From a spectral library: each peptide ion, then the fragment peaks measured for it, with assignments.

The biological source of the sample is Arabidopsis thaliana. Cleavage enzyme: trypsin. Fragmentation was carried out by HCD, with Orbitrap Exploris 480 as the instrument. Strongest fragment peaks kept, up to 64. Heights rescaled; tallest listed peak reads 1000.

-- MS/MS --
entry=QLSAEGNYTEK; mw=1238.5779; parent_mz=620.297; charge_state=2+
MZ RelativeIntensity label
129.066 87
129.102 192 y1-H2O
130.086 58 y1-NH3
136.075 251 imm Y
141.102 83
143.117 100
147.112 164 y1
154.113 49
158.092 56
159.076 58
169.097 68
171.076 106
175.118 169
189.087 237
196.144 112
197.128 77
199.071 60
209.102 48
214.153 180 a2
217.082 656
224.139 57 b2-H2O
242.150 53 b2
245.075 93
247.107 54
258.144 104 y2-H2O
265.117 102
289.161 78
312.153 60 b3-NH3
328.115 58
346.125 333
377.205 47 y3
417.219 78
470.744 42
474.133 37
502.746 88
530.301 120
534.745 134
540.271 52 y4
603.268 47
611.277 59
611.787 54 p-NH3++
617.337 106
674.357 245
682.300 43
711.333 149 y6
712.323 49
714.357 51
731.379 1000
834.290 44
840.374 119 y7
894.439 536
900.399 62
907.430 51
911.414 53 y8
998.446 204 y9
1023.475 182
Reliability: 0.99

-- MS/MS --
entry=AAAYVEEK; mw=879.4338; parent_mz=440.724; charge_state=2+
MZ RelativeIntensity label
120.081 1000
129.091 72
129.102 701 y1-H2O
130.087 307 y1-NH3
136.076 583 imm Y
143.082 722 b2
147.113 421 y1
158.093 79
165.069 199
166.061 250
169.097 94
175.119 330
177.102 986
201.123 92
204.134 225
205.097 139
207.113 196
214.119 76 b3
223.155 153
230.120 71
231.098 157
232.141 192
234.123 121
235.107 173
240.135 98
244.166 98
251.102 155
251.150 176
258.146 217 y2-H2O
259.146 103
276.102 70
276.155 183 y2
296.085 71
333.189 135
366.177 78
384.722 68
385.226 344
385.722 96
387.191 213 y3-H2O
388.189 143
393.182 100
405.197 96 y3
410.699 91
442.759 84
480.256 228
487.263 101
488.263 115
502.229 221
504.266 91 y4
505.270 209
566.222 102
609.298 323
617.252 693
631.383 75
632.374 158
667.336 70
668.333 127
669.337 263
681.250 270
720.329 134
739.370 207
740.371 485
747.341 96
811.410 89
Reliability: 0.99